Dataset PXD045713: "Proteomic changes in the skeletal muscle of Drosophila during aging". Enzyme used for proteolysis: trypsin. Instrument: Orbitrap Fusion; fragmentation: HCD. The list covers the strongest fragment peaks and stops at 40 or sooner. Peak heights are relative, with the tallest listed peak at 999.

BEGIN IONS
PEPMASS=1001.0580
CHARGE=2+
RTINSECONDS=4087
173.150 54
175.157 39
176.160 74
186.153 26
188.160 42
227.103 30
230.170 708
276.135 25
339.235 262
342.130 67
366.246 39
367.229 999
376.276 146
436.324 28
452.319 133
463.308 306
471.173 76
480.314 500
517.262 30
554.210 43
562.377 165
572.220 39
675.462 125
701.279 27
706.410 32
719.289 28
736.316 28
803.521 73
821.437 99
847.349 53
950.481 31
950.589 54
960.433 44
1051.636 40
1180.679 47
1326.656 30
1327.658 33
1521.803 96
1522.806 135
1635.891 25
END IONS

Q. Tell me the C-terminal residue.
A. Lysine, written K.

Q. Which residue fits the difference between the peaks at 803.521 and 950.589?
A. The interval measures 147.068 and matches phenylalanine (F), residue mass 147.068.

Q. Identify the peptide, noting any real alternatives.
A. (tmt)-HLPEDETFQLVSK(tmt) (high, 99%)

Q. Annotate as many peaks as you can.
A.
mz,ion
227.103,PE internal
230.170,tag ion
276.135,FQ internal
339.235,a1
342.130,PED internal
367.229,b1
376.276,y1
452.319,a2
463.308,y2
471.173,PEDE internal
480.314,b2
517.262,b7-H2O^2
562.377,y3
572.220,PEDET internal
675.462,y4
706.410,b4
719.289,PEDETF internal
803.521,y5
821.437,b5
950.481,b6
950.589,y6
1051.636,y7
1180.679,y8
1326.656,b9
1327.658,b9 13C
1521.803,y11
1522.806,y11 13C

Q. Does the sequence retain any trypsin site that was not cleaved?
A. No missed sites.

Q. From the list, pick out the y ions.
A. y1, y2, y3, y4, y5, y6, y7, y8 and y11.

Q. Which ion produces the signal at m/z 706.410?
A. The peak at m/z 706.410 comes from b4, that is, the first 4 residues (HLPE), charge 1+.

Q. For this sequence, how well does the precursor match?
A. +1.5 ppm, based on a calculated m/z of 1001.0565.